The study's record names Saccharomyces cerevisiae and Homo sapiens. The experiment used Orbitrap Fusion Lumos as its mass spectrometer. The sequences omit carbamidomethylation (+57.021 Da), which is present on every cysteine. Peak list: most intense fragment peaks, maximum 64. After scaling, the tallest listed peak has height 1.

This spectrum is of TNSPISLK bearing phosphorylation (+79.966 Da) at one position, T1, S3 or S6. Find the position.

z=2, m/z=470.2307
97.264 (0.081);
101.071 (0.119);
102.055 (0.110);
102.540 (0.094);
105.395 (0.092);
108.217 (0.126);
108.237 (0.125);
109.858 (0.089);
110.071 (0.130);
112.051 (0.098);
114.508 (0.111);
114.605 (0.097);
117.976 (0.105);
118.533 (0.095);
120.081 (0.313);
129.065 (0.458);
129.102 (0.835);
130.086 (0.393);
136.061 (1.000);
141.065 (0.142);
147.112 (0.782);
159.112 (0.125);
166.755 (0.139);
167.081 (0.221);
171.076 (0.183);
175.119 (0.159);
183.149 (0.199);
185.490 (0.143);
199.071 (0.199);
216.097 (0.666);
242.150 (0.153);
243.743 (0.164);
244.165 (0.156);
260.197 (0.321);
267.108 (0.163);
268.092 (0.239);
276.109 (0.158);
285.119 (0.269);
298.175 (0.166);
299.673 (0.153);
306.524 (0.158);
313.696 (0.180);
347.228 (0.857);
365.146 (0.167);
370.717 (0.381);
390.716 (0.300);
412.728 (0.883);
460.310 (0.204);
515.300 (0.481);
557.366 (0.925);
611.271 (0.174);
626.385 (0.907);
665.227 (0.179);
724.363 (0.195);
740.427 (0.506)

A modification at S3 accounts for b2 at 216.097 and y6 at 724.363, whereas one at T1 does not. The ions y3 at 347.228, y4 at 460.310 and y5 at 557.366 fit S3 and not S6. Position of the modification: S3. Written out: TNS[+79.9663]PISLK.

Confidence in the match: 99%
Fragment ions:
557.366	y5
626.385	y6-H3PO4
347.228	y3
129.102	y1-H2O
147.112	y1
216.097	b2
740.427	y7-H3PO4
130.086	y1-NH3
370.717	y7-H3PO4^2+
260.197	y2
285.119	b3-H3PO4
460.310	y4
199.071	b2-NH3
724.363	y6
313.696	y6-H3PO4^2+
298.175	internal PIS